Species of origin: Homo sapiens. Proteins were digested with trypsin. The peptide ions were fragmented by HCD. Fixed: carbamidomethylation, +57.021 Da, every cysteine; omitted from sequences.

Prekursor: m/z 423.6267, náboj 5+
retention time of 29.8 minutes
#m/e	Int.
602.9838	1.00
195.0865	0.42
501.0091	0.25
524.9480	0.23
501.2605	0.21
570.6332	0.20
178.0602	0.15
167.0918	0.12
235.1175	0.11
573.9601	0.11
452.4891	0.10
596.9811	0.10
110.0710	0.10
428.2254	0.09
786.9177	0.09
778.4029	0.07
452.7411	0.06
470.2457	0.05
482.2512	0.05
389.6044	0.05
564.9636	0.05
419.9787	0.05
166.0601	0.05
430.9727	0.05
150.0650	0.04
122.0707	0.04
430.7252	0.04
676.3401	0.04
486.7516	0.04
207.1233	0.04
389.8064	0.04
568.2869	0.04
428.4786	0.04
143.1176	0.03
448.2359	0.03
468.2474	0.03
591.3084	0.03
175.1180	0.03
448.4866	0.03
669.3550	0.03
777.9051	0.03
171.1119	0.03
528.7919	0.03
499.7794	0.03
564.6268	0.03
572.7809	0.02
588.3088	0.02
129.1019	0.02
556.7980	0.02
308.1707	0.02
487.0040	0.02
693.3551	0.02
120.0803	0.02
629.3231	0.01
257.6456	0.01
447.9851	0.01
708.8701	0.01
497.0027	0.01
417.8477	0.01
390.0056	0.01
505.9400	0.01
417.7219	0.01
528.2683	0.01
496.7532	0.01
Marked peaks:
m/z 175.12: y1
m/z 470.25: y4
m/z 468.25: y11+++
m/z 505.94: y12+++
m/z 786.92: y13++
m/z 524.95: y13+++
m/z 570.63: y14+++
m/z 602.98: y15+++
m/z 389.60: y16^5
m/z 171.11: b2
m/z 308.17: b3
m/z 572.78: y9-NH3++
m/z 629.32: y10-NH3++
m/z 693.36: y11-NH3++
m/z 777.91: y13-H2O++
m/z 778.40: y13-NH3++
m/z 143.12: a2
m/z 167.09: GH-CO internal
m/z 195.09: GH internal
m/z 207.12: HP-CO internal
m/z 235.12: HP internal
m/z 110.07: imm. H
m/z 389.81: y16^5 iso1
m/z 390.01: y16^5 iso2
Proposed peptide: IGHPHGLQITYRRDGHTR
How sure: probable
Modifications: none
Formula: C91H144N34O25
Theoretical neutral mass: 2113.1042 Da
Precursor mass error: -3.3 ppm
Explained intensity: 58%
Cleavages seen: 8 of 17
Residues whose order the peaks leave open: I1-G2, Q8-D14, G15-T17